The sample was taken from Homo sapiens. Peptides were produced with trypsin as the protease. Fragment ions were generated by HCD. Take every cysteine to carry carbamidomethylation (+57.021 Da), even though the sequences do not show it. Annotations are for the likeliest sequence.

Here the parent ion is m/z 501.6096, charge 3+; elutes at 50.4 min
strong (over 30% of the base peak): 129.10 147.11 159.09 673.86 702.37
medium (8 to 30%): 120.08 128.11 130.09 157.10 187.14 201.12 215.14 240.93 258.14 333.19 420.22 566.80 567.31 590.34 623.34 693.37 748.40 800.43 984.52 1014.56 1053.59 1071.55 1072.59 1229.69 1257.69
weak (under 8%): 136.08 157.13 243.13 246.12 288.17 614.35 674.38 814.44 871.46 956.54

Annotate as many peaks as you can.
147.11 y1
333.19 y2
420.22 y3
566.80 y9^2
623.34 y10^2
673.86 y11^2
702.37 y12^2
157.10 b2
258.14 b3
130.09 y1-17
693.37 y12-18^2
129.10 a2
187.14 int. TL-28
201.12 int. LS
215.14 int. TL
159.09 W immonium

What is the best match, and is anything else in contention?
VGTLWREAGLSWK
Assignment confidence: 0.99

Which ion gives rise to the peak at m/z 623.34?
The signal at m/z 623.34 corresponds to y10^2, namely the last 10 residues (LWREAGLSWK), charge 2+.

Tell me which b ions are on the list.
b2 and b3.